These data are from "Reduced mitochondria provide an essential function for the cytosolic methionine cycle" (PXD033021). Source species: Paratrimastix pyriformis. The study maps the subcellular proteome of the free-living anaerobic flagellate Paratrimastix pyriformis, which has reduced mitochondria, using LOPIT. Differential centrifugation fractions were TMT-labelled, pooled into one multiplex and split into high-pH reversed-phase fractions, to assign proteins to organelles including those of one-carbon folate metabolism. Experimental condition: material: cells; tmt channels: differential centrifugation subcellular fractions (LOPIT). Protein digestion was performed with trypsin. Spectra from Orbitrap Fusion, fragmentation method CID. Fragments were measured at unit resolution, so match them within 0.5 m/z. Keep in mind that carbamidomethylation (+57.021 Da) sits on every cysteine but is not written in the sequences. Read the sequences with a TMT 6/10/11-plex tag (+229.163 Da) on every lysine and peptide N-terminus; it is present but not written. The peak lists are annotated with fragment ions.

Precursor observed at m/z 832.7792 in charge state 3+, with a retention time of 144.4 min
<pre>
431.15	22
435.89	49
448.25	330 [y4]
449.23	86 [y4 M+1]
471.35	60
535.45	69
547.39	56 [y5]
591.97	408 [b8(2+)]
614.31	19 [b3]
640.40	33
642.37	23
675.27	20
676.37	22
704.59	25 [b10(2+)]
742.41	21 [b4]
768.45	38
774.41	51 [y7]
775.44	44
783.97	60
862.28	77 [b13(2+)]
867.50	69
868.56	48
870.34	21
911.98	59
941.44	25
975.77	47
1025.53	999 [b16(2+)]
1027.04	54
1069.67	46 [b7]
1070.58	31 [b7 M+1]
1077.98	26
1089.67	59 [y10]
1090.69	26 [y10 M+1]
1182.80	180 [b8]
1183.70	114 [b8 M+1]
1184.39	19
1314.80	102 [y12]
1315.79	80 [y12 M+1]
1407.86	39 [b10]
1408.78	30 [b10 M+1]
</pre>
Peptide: QQQQQAQLPQPAFVQVPQGF
Confidence: very high
Modified residues: only the fixed ones | Molecular formula: C110[13C]4H175N30[15N]O32 | Precursor mass error: +1.4 ppm | Backbone bonds with an ion: 8 of 19 | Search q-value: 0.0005 | Protein match: Uncharacterized protein (PAPYR_5337, A0ABQ8UHU9) | Measured neutral mass: 2495.316 Da | Peptide ends: one end was not made by the enzyme | Order not fixed by the main ion series: Q1-Q3, Q5-Q7, P9-Q10, P11-F13, V14-Q15, P17-F20